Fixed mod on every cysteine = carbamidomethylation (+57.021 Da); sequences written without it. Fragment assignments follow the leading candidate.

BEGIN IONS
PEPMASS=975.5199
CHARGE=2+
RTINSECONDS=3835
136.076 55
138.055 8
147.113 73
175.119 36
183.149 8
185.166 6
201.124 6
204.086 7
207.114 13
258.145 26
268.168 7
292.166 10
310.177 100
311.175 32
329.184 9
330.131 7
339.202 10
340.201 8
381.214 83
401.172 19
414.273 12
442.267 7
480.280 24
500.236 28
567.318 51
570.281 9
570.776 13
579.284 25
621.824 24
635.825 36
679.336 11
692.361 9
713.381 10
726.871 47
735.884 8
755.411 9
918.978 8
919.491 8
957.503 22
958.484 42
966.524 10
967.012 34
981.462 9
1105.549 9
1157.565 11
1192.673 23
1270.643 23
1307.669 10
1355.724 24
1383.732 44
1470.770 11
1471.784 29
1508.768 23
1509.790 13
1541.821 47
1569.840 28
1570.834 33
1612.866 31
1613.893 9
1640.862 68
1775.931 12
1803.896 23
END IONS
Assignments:
imm Y	136.076
y1+	147.113
int LS	201.124
int SVA	258.145
y2-H2O+	292.166
y2+	310.177
b4-H2O+	311.175
b4+	329.184
y3+	381.214
a5+	414.273
b5+	442.267
y4+	480.280
y5+	567.318
b11-H2O++	570.281
b11-NH3++	570.776
b11++	579.284
b12++	635.825
b13++	692.361
b14-H2O++	726.871
b14++	735.884
y17++	918.978
prec-H2O++	966.524
prec-NH3++	967.012
b11+	1157.565
y10+	1192.673
b12+	1270.643
a13+	1355.724
b13+	1383.732
b14+	1470.770
y13+	1508.768
b15+	1569.840
b15+ M+1	1570.834
a16+	1612.866
b16+	1640.862
Peptide call: LGGTLSNDERNLLSVAYK
Match probability: 0.99
PTMs: none | Formula: C84H140N24O29 | Monoisotopic mass: 1949.0218 Da | Precursor error: +1.8 ppm | Bonds covered: 11 of 17 | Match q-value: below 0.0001 | Protein: 14-3-3 domain-containing protein (DPMN_086258, A0A9D3YH81) | Residues: 33-50 | Taxon: Dreissena polymorpha | Precursor neutral mass: 1949.025 Da

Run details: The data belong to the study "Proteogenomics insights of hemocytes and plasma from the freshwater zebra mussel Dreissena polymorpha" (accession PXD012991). Source organism: Dreissena polymorpha. Protein cleavage by trypsin. Run on Q Exactive.